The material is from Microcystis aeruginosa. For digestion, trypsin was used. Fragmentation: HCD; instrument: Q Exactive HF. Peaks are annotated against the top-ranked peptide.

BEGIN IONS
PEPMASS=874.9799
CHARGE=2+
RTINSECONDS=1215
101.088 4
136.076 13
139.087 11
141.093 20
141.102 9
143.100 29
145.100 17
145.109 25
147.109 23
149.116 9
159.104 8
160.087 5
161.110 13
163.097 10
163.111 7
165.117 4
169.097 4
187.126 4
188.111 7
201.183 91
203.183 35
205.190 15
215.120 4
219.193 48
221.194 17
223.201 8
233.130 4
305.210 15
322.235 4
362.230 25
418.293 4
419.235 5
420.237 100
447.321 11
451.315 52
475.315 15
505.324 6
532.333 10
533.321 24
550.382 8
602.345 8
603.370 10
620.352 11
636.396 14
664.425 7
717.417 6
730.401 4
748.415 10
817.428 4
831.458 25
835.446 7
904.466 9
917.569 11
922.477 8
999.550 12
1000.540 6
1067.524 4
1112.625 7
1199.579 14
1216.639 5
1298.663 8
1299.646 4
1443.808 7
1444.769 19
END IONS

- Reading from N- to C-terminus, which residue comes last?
  The residue is lysine (K).

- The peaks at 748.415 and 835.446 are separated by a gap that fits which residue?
  Observed difference: 87.031. Matching residue: serine (S). Residue mass: 87.032.

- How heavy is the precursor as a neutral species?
  Mass (neutral) 1747.945 Da, computed as (m/z − 1.00728) × 2.

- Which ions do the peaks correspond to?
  {"451.315": "y1", "550.382": "y2", "664.425": "y3", "1216.639": "y8", "420.237": "b1", "533.321": "b2", "620.352": "b3", "748.415": "b4", "835.446": "b5", "922.477": "b6", "1199.579": "b8", "602.345": "b3-H2O", "730.401": "b4-H2O", "817.428": "b5-H2O", "904.466": "b6-H2O", "1067.524": "b7-H2O", "505.324": "a2", "136.076": "imm(Y)", "305.210": "intact tag"}

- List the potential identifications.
  [iTRAQ8plex]-DISQSSYNVK[iTRAQ8plex]
P(correct): 99%

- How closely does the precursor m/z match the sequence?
  Taking 874.9856 as the calculated m/z, the error equals -6.5 ppm.